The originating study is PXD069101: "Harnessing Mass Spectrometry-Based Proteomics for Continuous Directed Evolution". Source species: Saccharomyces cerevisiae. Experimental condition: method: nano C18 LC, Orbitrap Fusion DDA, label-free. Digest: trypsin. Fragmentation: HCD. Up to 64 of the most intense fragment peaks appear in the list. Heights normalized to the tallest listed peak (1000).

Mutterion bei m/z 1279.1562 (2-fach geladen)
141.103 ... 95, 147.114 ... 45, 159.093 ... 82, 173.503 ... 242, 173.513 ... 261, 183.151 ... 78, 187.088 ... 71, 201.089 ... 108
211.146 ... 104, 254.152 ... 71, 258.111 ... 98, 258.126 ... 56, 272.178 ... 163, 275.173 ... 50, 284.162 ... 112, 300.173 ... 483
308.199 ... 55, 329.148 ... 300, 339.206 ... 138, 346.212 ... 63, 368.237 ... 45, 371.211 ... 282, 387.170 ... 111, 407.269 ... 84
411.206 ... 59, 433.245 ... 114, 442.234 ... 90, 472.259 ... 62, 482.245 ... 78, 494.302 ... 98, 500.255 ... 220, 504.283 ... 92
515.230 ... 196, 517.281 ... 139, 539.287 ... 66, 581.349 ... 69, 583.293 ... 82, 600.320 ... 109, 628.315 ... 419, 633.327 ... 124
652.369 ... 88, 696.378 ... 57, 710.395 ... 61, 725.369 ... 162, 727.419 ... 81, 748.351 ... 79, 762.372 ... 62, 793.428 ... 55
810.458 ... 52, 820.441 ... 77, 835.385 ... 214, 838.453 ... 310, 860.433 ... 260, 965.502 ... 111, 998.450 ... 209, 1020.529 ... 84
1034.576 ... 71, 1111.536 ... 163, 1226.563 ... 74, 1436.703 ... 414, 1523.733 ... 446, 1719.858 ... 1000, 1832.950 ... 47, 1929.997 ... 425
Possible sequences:
#1 LWAEQPLPVSPLDIYSDEASAQK: 99%
Calculated mass: 2556.2748 Da
Backbone bonds with an ion: 19 of 22
Protein match: Small ribosomal subunit protein uS5 (RPS2, P25443)
Position in protein: 229-251
Organism: Saccharomyces cerevisiae
Peptide ends: one end was not made by the enzyme
Order not fixed by the main ion series: L1-W2, P8-V9, P11-L12
Assignments:
141.103 ... 95 <?>, 147.114 ... 45 <y1>, 159.093 ... 82 <Imm-W>, 173.503 ... 242 <?>, 173.513 ... 261 <?>, 183.151 ... 78 <internal PL-CO>, 187.088 ... 71 <?>, 201.089 ... 108 <internal AE>
211.146 ... 104 <internal PL>, 254.152 ... 71 <?>, 258.111 ... 98 <internal EQ>, 258.126 ... 56 <internal WA>, 272.178 ... 163 <a2>, 275.173 ... 50 <y2>, 284.162 ... 112 <internal PVS>, 300.173 ... 483 <b2>
308.199 ... 55 <internal PLP>, 329.148 ... 300 <internal AEQ>, 339.206 ... 138 <internal QPL>, 346.212 ... 63 <y3>, 368.237 ... 45 <?>, 371.211 ... 282 <b3>, 387.170 ... 111 <internal WAE>, 407.269 ... 84 <internal PLPV>
411.206 ... 59 <?>, 433.245 ... 114 <y4>, 442.234 ... 90 <?>, 472.259 ... 62 <a4>, 482.245 ... 78 <b4-H2O>, 494.302 ... 98 <internal PLPVS>, 500.255 ... 220 <b4>, 504.283 ... 92 <y5>
515.230 ... 196 <internal WAEQ>, 517.281 ... 139 <?>, 539.287 ... 66 <?>, 581.349 ... 69 <?>, 583.293 ... 82 <?>, 600.320 ... 109 <a5>, 628.315 ... 419 <b5>, 633.327 ... 124 <y6>
652.369 ... 88 <?>, 696.378 ... 57 <?>, 710.395 ... 61 <?>, 725.369 ... 162 <b6>, 727.419 ... 81 <?>, 748.351 ... 79 <y7>, 762.372 ... 62 <y14++>, 793.428 ... 55 <?>
810.458 ... 52 <a7>, 820.441 ... 77 <b7-H2O>, 835.385 ... 214 <y8>, 838.453 ... 310 <b7>, 860.433 ... 260 <y16++>, 965.502 ... 111 <y18++>, 998.450 ... 209 <y9>, 1020.529 ... 84 <y19-H2O++>
1034.576 ... 71 <b9>, 1111.536 ... 163 <y10>, 1226.563 ... 74 <y11>, 1436.703 ... 414 <y13>, 1523.733 ... 446 <y14>, 1719.858 ... 1000 <y16>, 1832.950 ... 47 <y17>, 1929.997 ... 425 <y18>